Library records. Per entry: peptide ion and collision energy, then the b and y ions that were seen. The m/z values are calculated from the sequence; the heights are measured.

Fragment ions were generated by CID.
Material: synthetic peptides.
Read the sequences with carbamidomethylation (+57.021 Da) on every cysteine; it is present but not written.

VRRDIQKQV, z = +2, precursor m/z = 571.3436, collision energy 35
246.145	2	y2
251.653	1	y4^2
256.177	1	b2
264.156	1	b4^2
320.698	1	b5^2
365.708	1	y6^2
374.240	4	y3
384.727	3	b6^2
412.278	4	b3
443.759	1	y7^2
448.775	27	b7^2
502.298	1	y4
512.804	20	b8^2
521.809	100	y8^2
527.305	11	b4
615.382	10	y5
640.389	2	b5
730.409	2	y6
768.448	5	b6
886.510	4	y7
896.542	1	b7

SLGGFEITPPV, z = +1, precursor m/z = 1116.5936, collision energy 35
312.192	4	y3
413.239	8	y4
462.235	2	b5
526.324	2	y5
591.277	4	b6
655.366	3	y6
704.361	12	b7
802.435	1	y7
805.409	100	b8
859.456	1	y8
902.462	11	b9
916.477	4	y9
999.515	2	b10
1029.562	1	y10

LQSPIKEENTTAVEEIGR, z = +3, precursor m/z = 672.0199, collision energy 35
232.140	8	y2
242.150	21	b2
302.158	3	y5^2
329.182	11	b3
334.211	2	b6^2
345.224	16	y3
351.693	4	y6^2
387.211	6	y7^2
426.235	8	b4
437.735	9	y8^2
474.267	31	y4
488.259	8	y9^2
520.275	8	b9^2
539.319	18	b5
545.280	5	y10^2
570.798	20	b10^2
603.310	76	y5
621.322	18	b11^2
656.841	36	b12^2
667.414	1	b6
674.323	1	y12^2
702.378	67	y6
706.375	28	b13^2
738.370	4	y13^2
770.896	12	b14^2
773.415	62	y7
796.456	4	b7
835.418	15	b15^2
843.439	35	y15^2
874.463	26	y8
886.955	100	y16^2
891.960	12	b16^2
920.470	13	b17^2
925.499	6	b8
975.511	4	y9
1039.542	4	b9
1089.553	5	y10
1140.589	3	b10
1312.674	2	b12
1347.639	1	y12
1411.743	1	b13

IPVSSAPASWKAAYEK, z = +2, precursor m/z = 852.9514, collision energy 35
276.155	1	y2
310.213	2	b3
397.245	3	b4
439.219	6	y3
484.277	2	b5
510.256	6	y4
527.272	4	y9^2
555.314	12	b6
562.809	1	b11^2
575.798	7	y10^2
581.293	9	y5
598.327	1	b12^2
611.317	3	y11^2
652.366	1	b7
654.833	2	y12^2
698.349	24	y13^2
709.388	6	y6
715.377	1	b14^2
723.404	4	b8
747.883	8	y14^2
779.899	4	b15^2
796.409	69	y15^2
810.436	8	b9
895.467	4	y7
982.499	5	y8
996.515	2	b10
1053.536	3	y9
1124.610	5	b11
1150.589	100	y10
1195.647	3	b12
1221.626	15	y11
1266.684	8	b13
1308.658	11	y12
1395.690	16	y13
1429.747	7	b14
1494.759	8	y14
1558.790	4	b15
1591.812	1	y15

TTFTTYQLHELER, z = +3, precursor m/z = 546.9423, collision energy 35
175.119	10	y1
203.103	27	b2
209.126	1	y3^2
273.648	1	y4^2
304.162	1	y2
342.177	2	y5^2
350.171	2	b3
398.719	3	y6^2
417.246	2	y3
451.219	4	b4
546.288	1	y4
547.269	1	b9^2
552.266	1	b5
594.804	30	y9^2
611.791	1	b10^2
645.328	100	y10^2
668.333	1	b11^2
683.347	4	y5
715.330	1	b6
732.854	1	b12^2
769.386	12	y12^2
796.431	4	y6
843.388	1	b7
924.490	1	y7
956.472	1	b8
1087.553	1	y8
1093.531	1	b9
1188.601	1	y9

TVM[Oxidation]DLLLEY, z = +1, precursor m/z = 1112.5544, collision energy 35
311.124	1	y2
348.159	1	b3
424.208	1	y3
463.186	3	b4
537.292	1	y4
576.270	8	b5
650.376	1	y5
689.354	26	b6
765.403	1	y6
802.438	40	b7
912.438	4	y7
931.480	100	b8
1011.507	1	y8

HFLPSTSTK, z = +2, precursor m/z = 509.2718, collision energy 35
147.113	1	y1
248.139	2	b4^2
248.160	2	y2
262.140	1	y5^2
285.135	66	b2
291.655	1	b5^2
310.666	1	y6^2
335.193	2	y3
342.179	1	b6^2
385.695	1	b7^2
398.219	14	b3
436.219	2	b8^2
436.240	2	y4
495.271	1	b4
523.272	2	y5
582.303	1	b5
620.325	61	y6
683.351	2	b6
733.409	100	y7
770.383	3	b7
871.431	5	b8
880.477	48	y8

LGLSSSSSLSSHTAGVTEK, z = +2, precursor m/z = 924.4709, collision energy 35
284.197	5	b3
371.229	3	b4
377.203	41	y3
458.261	10	b5
465.238	12	y9^2
476.271	7	y4
508.754	8	y10^2
533.293	30	y5
545.293	14	b6
565.296	7	y11^2
572.286	3	b12^2
604.330	40	y6
608.812	11	y12^2
622.810	9	b13^2
632.325	13	b7
652.328	6	y13^2
658.328	3	b14^2
686.839	7	b15^2
705.378	37	y7
719.357	28	b8
736.373	9	b16^2
739.360	22	y15^2
782.876	74	y16^2
832.441	31	b9
839.418	36	y17^2
842.437	59	y8
851.418	31	b18^2
867.929	46	y18^2
929.469	7	y9
1006.505	1	b11
1016.501	100	y10
1129.585	58	y11
1143.564	24	b12
1216.617	29	y12
1244.612	32	b13
1303.649	46	y13
1315.649	31	b14
1372.670	14	b15
1390.681	27	y14
1471.739	72	b16
1477.713	20	y15
1564.745	11	y16
1677.829	2	y17
1701.829	6	b18